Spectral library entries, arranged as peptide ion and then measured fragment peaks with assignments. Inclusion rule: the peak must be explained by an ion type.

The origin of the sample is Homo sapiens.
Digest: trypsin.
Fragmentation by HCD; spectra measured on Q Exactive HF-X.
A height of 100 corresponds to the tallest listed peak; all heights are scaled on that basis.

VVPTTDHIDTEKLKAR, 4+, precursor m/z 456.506
171.113 25 int PT-28
171.149 100 a2
175.119 24 y1
199.107 12 int PT
199.144 36 b2
308.218 9 y5^2
354.139 6 int TDH
374.249 13 y3
406.971 34 y14^4
407.223 38 y14^4 isotope
423.261 13 y7^2
476.257 12 y12^3
480.772 13 y8^2
487.332 15 y4
509.940 26 y13^3
537.313 11 y9^2
542.292 70 y14^3
552.243 8 int PTTDH
605.849 23 y10^2
615.432 8 y5
663.360 11 y11^2
713.884 25 y12^2
755.398 6 y13-18^2
764.406 29 y13^2
845.515 7 y7
960.543 13 y8
Assignment confidence: 99%

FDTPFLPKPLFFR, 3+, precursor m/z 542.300
120.081 100 imm(F)
171.113 3 int TP-28
175.119 7 y1
183.149 4 int LP-28
199.107 4 int TP
211.143 3 int LP
217.133 13 int PF-28
226.154 16 int PK
235.107 21 a2
245.128 24 int PF
263.102 26 b2
328.163 2 int TPF-18
340.198 5 y5^2
346.175 9 int TPF
358.211 8 int PFL
364.150 2 b3
421.250 3 y10^3
452.772 6 y7^2
459.256 2 int TPFL
461.202 3 b4
469.256 3 y3
509.314 4 y8^2
582.338 3 y4
582.846 4 y9^2
631.376 14 y10^2
679.392 21 y5
681.901 6 y11^2
682.401 7 y11^2 isotope
730.404 5 y12-18^2
739.402 4 y12^2
807.478 2 y6
904.537 45 y7
1017.618 5 y8
1164.677 3 y9
Assignment confidence: 99%

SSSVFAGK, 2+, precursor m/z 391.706
60.045 55 a1
72.081 100 imm(V)
84.081 49 imm(K-17)
120.081 34 imm(F)
129.102 68 y1-18
130.086 13 y1-17
147.076 68 a2
147.113 26 y1
157.061 8 b2-18
175.071 35 b2
204.134 23 y2
244.093 8 b3-18
275.171 24 y3
422.240 36 y4
521.303 11 y5
608.341 29 y6
Assignment confidence: 99%

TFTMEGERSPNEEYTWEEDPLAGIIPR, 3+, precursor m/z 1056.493
221.128 23 a2
249.124 14 b2
272.171 43 y2
288.135 13 int TW
332.158 5 b3-18
350.173 8 b3
385.255 24 y3
418.770 5 y8^2
498.340 10 y4
555.360 29 y5
626.399 22 y6
746.310 6 b13-17^2
754.820 8 b13^2
836.532 100 y8
886.881 6 b15^2
951.568 27 y9
1039.457 11 b9
1080.597 32 y10
1191.618 6 y11-18
1209.643 37 y11
1279.597 8 y22^2
1379.593 10 b12
1395.724 20 y12
1409.635 8 y24^2
1451.192 12 y25-18^2
1496.774 15 y13
1508.622 20 b13
1671.704 14 b14
1755.716 6 b15-17
1772.733 11 b15
Assignment confidence: 99%

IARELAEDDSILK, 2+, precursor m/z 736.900
102.056 8 imm(E)
129.102 100 y1-18
130.086 32 y1-17
147.113 71 y1
185.129 8 b2
242.186 10 y2-18
260.196 63 y2
460.312 13 y4
507.248 14 b9^2
541.759 8 b10-18^2
550.766 13 b10^2
575.343 12 y5
898.462 20 b8
1013.487 28 b9
1082.509 16 b10-18
1100.523 39 b10
1185.609 22 a11
1213.605 46 b11
1298.689 10 a12
1326.688 20 b12
Assignment confidence: 99%